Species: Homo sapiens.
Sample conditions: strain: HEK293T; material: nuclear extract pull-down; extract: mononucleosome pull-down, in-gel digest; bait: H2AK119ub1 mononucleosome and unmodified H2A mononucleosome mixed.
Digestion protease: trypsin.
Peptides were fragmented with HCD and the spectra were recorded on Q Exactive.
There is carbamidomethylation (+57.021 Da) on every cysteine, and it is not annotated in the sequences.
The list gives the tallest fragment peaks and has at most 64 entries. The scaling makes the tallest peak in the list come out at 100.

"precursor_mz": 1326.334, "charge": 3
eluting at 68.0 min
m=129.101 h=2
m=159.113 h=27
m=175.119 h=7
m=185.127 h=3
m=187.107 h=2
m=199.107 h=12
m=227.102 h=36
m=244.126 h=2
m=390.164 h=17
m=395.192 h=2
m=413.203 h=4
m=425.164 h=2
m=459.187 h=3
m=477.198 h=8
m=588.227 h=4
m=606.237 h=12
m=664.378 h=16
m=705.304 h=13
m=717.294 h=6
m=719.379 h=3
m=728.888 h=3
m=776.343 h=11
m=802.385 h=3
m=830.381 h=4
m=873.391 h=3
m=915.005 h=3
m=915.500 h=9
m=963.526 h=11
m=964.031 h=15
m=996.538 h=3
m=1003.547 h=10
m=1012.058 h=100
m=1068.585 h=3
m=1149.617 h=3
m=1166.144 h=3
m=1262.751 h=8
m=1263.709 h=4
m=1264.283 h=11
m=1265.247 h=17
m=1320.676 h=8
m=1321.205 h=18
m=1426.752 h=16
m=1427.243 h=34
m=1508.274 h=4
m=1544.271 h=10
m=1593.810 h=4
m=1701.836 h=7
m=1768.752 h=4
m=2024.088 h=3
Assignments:
ion	m/z
y1 +R	175.119
y6	719.379
y11++	664.378
y12++ +E	728.888
y15++ +PFK	915.005
y16++ +P	963.526
y17++ +P	1012.058
y18++ +I	1068.585
y24++	1426.752
y25++ +Y	1508.274
b2 +SV	187.107
b4 +PE	413.203
y17-NH3++	1003.547
b4-H2O	395.192
b8-H2O	873.391
a2	159.113
precursor-NH3+++	1320.676
PE-CO internal	199.107
PE internal	227.102
PEY internal	390.164
PEYS internal	477.198
PEYSE internal	606.237
PEYSEV internal	705.304
PDYFGH internal	717.294
y16++ isotope	964.031
y24++ isotope	1427.243
Candidates:
  SVPEYSEVAYPDYFGHIPPPFKEPILERPYGVQR [fairly confident, 90%]
PTMs: none | Molecular formula: C188H270N44O52 | Calculated monoisotopic mass: 3975.9836 Da | Explained intensity: 73% | Cleavages seen: 12 of 33 | Taxon: Homo sapiens | Residues whose order the peaks leave open: S1-V2, P3-E4, Y5-A9, P11-H16, P20-K22, P24-R28, P29-Q33